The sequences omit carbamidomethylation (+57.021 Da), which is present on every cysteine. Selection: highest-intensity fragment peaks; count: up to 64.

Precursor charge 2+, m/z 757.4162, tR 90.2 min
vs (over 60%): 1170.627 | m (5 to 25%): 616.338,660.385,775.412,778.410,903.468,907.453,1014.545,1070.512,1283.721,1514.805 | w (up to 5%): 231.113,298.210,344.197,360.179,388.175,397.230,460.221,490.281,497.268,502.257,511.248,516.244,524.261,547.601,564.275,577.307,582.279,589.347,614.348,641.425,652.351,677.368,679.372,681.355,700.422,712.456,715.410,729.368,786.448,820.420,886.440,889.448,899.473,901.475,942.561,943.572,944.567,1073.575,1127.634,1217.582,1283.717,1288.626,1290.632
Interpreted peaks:
mz,ion
1170.627,y11
903.468,y8
775.412,y7
660.385,y6
1073.575,y10
344.197,b3
511.248,int(PGLQD)
589.347,y5
577.307,y11-NH3^2
490.281,y4
231.113,b2
886.440,y8-NH3
1283.717,y12
Call: MVIPGLQDAVALMR, firm, 99%
Modified residues: none; Chemical formula: C66H116N18O18S2; Calculated mass: 1512.8156 Da; Intensity explained: 53%; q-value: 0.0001; Measured neutral mass: 1512.818 Da; Order taken from the database: M1-V2, G5-L6, A11-R14
Probable co-eluting peptide: LLAFYETISQAMK, 2+, precursor 757.90. Ions: b3 298.210, y6 677.368, y7 778.410, y8 907.453, y9 1070.512, y10 1217.582, y11 1288.626

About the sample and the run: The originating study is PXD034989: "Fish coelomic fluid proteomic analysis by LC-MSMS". Digestion: trypsin. The mass spectrometer used for acquisition was timsTOF Pro.